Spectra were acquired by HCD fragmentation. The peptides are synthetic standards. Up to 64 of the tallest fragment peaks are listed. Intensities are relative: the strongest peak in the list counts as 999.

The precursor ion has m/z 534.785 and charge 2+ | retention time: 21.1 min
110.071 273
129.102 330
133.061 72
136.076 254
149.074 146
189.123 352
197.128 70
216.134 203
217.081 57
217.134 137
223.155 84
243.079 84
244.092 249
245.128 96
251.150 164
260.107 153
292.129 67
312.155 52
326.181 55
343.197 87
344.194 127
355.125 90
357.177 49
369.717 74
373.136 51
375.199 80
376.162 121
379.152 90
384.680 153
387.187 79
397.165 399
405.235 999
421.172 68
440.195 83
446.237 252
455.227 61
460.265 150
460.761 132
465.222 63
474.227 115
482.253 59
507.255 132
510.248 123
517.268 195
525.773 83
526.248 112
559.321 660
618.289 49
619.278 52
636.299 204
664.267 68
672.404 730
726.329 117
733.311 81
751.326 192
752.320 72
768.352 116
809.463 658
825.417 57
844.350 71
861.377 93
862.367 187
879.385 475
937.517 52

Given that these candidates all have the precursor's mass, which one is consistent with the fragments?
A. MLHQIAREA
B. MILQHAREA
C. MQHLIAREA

Selected: C, MQHLIAREA.

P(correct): 99%
Interpreted peaks: 110.071: Imm-H; 223.155: internal-HL-CO; 243.079: b2-NH3; 251.150: internal-HL; 260.107: b2; 375.199: y3; 379.152: b3-H2O; 397.165: b3; 405.235: y7^2; 446.237: y4; 482.253: a4; 510.248: b4; 559.321: y5; 672.404: y6; 809.463: y7; 937.517: y8